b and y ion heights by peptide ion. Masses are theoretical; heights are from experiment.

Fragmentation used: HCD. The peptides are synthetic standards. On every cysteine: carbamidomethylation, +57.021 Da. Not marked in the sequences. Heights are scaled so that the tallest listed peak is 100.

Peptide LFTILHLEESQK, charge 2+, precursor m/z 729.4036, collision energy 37
147.11 26 y1
261.16 91 b2
275.17 8 y2
362.20 100 y3
362.21 100 b3
435.72 26 y7²⁺
475.29 11 b4
491.25 24 y4
492.26 12 y8²⁺
548.80 3 y9²⁺
548.81 3 b9²⁺
588.38 3 b5
599.33 6 y10²⁺
620.29 37 y5
672.86 3 y11²⁺
725.43 12 b6
733.37 47 y6
838.52 5 b7
870.43 55 y7
967.56 4 b8
983.52 32 y8
1096.60 11 y9
1096.60 11 b9
1183.64 1 b10
1197.65 12 y10
1311.69 1 b11
1344.72 2 y11

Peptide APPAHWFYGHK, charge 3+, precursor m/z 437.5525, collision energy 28
147.11 8 y1
169.10 19 b2
284.17 3 y2
337.19 1 b4
341.19 4 y3
419.21 4 y6²⁺
487.74 32 y7²⁺
504.26 7 y4
514.24 2 b9²⁺
523.25 9 y8²⁺
571.78 100 y9²⁺
620.31 17 y10²⁺
651.32 10 y5
837.40 13 y6
974.46 4 y7
1045.50 2 y8

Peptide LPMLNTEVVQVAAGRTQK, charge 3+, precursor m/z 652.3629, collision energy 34
147.11 52 y1
211.14 19 b2
275.17 7 y2
342.18 15 b3
366.21 16 y7²⁺
529.31 9 y10²⁺
569.31 11 b5
589.34 34 y5
643.36 35 y12²⁺
660.38 52 y6
731.42 100 y7
750.91 27 y14²⁺
799.40 28 b7
807.45 37 y15²⁺
830.48 65 y8
872.97 30 y16²⁺
898.47 43 b8
921.50 32 y17²⁺
958.54 36 y9
1057.61 22 y10

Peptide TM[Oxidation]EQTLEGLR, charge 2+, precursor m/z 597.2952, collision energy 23
175.12 4 y1
249.09 46 b2
345.22 29 y3
378.13 7 b3
474.27 18 y4
506.19 14 b4
546.77 16 y9²⁺
587.35 7 y5
607.24 5 b5
688.40 39 y6
720.32 7 b6
816.46 23 y7
945.50 100 y8

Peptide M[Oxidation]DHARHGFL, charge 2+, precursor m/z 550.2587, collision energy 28
263.07 4 b2
279.17 8 y2
382.67 13 b6²⁺
411.18 38 b7²⁺
419.23 100 y7²⁺
473.25 12 y4
476.74 10 y8²⁺
484.71 56 b8²⁺
627.27 9 b5
629.35 11 y5
700.39 36 y6
764.33 9 b6
837.45 17 y7

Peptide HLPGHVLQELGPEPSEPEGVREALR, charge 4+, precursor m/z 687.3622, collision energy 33
175.12 29 y1
251.15 56 b2
271.65 19 b5²⁺
321.18 20 b6²⁺
377.72 12 b7²⁺
394.55 4 b11³⁺
400.74 4 y7²⁺
441.75 19 b8²⁺
506.27 35 b9²⁺
513.79 21 y9²⁺
542.28 13 b5
562.81 5 b10²⁺
578.31 6 y10²⁺
621.83 11 y11²⁺
622.32 9 y17³⁺
641.35 15 b6
670.35 100 y12²⁺
734.87 11 y13²⁺
783.40 45 y14²⁺
811.91 79 y15²⁺
832.77 12 y23³⁺
868.45 25 y16²⁺
932.97 15 y17²⁺
997.00 15 y18²⁺
1011.54 9 b9
1053.54 15 y19²⁺

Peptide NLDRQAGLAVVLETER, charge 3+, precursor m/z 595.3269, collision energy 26
175.12 4 y1
228.13 4 b2
304.16 2 y2
373.71 11 y6²⁺
378.19 3 b7²⁺
405.21 19 y3
423.24 3 y7²⁺
434.74 27 b8²⁺
470.25 48 b9²⁺
519.79 28 b10²⁺
534.25 54 y4
569.32 12 b11²⁺
647.34 100 y5
690.39 3 b13²⁺
698.36 3 b6
746.40 90 y6
755.38 19 b7
778.92 19 y14²⁺
805.43 8 b15²⁺
845.47 38 y7
868.46 31 b8
916.51 19 y8
939.50 60 b9
1038.57 36 b10
1137.64 5 b11

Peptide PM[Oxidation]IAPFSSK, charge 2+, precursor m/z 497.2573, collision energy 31
147.11 27 y1
234.14 24 y2
245.10 100 b2
321.18 19 y3
358.18 27 b3
429.22 30 b4
448.73 11 y8²⁺
468.25 6 y4
526.27 4 b5
565.30 80 y5
636.34 54 y6
673.34 7 b6
749.42 77 y7
760.37 5 b7
847.40 3 b8
896.45 28 y8